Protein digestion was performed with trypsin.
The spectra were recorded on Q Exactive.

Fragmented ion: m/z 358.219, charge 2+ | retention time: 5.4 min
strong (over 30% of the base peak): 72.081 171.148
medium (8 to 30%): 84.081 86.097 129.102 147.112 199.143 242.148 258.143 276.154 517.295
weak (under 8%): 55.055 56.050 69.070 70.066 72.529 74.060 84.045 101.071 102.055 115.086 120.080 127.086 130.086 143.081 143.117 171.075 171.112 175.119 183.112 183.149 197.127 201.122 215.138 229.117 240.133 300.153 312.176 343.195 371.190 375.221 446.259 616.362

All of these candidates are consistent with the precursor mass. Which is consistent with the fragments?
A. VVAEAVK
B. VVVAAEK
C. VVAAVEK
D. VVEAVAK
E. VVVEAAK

Option C, VVAAVEK. Matching the b and y ions to the spectrum gives 5 for A, 5 for B, 7 for C, 4 for D and 4 for E.

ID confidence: 99%
Identified fragments: {"72.08": "V immonium", "84.05": "E-H2O immonium", "84.08": "K-NH3 immonium", "102.06": "E immonium", "115.09": "internal AA-CO", "129.10": "y1-H2O", "130.09": "y1-NH3", "143.08": "internal AA", "143.12": "internal VA-CO", "147.11": "y1", "171.11": "internal VA", "171.15": "a2", "199.14": "b2", "201.12": "internal VE-CO", "229.12": "internal VE", "242.15": "internal VAA", "258.14": "y2-H2O", "276.15": "y2", "300.15": "internal AVE", "371.19": "internal AAVE", "375.22": "y3", "446.26": "y4", "517.30": "y5", "616.36": "y6"}